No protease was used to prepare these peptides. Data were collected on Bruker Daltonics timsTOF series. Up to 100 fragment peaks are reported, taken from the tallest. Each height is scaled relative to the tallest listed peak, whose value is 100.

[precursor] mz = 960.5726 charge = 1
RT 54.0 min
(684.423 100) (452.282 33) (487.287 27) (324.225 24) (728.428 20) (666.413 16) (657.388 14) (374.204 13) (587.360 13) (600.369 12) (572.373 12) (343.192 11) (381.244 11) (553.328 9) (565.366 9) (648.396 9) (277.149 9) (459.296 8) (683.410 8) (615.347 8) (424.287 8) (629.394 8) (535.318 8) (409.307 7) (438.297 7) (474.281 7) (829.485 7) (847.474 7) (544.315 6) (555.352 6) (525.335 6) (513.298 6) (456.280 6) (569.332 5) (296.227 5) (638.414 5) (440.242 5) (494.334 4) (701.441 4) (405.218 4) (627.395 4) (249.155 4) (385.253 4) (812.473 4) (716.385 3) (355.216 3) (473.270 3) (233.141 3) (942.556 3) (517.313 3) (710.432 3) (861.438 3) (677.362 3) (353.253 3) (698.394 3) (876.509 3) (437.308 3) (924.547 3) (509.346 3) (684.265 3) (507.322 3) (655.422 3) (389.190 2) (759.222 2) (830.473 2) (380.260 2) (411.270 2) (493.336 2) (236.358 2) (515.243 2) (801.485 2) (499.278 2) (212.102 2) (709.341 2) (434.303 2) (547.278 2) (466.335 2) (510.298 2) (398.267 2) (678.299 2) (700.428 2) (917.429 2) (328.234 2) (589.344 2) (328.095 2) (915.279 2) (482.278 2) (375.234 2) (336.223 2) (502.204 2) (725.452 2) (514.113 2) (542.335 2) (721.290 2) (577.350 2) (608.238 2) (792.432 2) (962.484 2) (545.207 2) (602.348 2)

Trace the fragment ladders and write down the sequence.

Taking the precursor at m/z 960.5726 with its charge of 1+, we get a neutral mass of 959.565 Da.

Beginning at water plus a proton (19.018), read the y ions from the C-terminus:
y2 233.141: +214.123 = a gap (could be L/I + T, in either order)
y(n) 474.281: +241.140 = a gap (could be L/I + Q, in either order)
y(n) 587.360: +113.079 = L/I
y(n) 684.423: +97.063 = P
y(n) 847.474: +163.051 = Y
Step from the final y ion to the whole peptide (MH+): 113.10 = L/I

Starting from a proton (1.007), the b series reads from the N-terminus:
b2 277.149: +276.142 = a gap (could be L/I + Y, in either order)
b3 374.204: +97.055 = P
b4 487.287: +113.083 = L/I
b5 600.369: +113.082 = L/I
b6 657.388: +57.019 = G
b7 728.428: +71.040 = A
b8 829.485: +101.057 = T
Remainder from the last b ion to MH+ minus water: 113.08 = L/I

Sequence matched: IYPLLGATL (theoretical mass 959.569 Da). Telling L from I takes more than these masses.

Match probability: 0.99
Assignments: 233.141 y2; 249.155 a2; 277.149 b2; 324.225 internal-PLL; 343.192 y4-H2O; 374.204 b3; 381.244 internal-PLLG; 452.282 internal-PLLGA; 456.280 y5-H2O; 459.296 a4; 474.281 y5; 487.287 b4; 553.328 internal-PLLGAT; 572.373 a5; 587.360 y6; 600.369 b5; 629.394 a6; 657.388 b6; 666.413 y7-H2O; 684.423 y7; 700.428 a7; 710.432 b7-H2O; 728.428 b7; 801.485 a8; 829.485 b8; 847.474 y8; 942.556 parent-H2O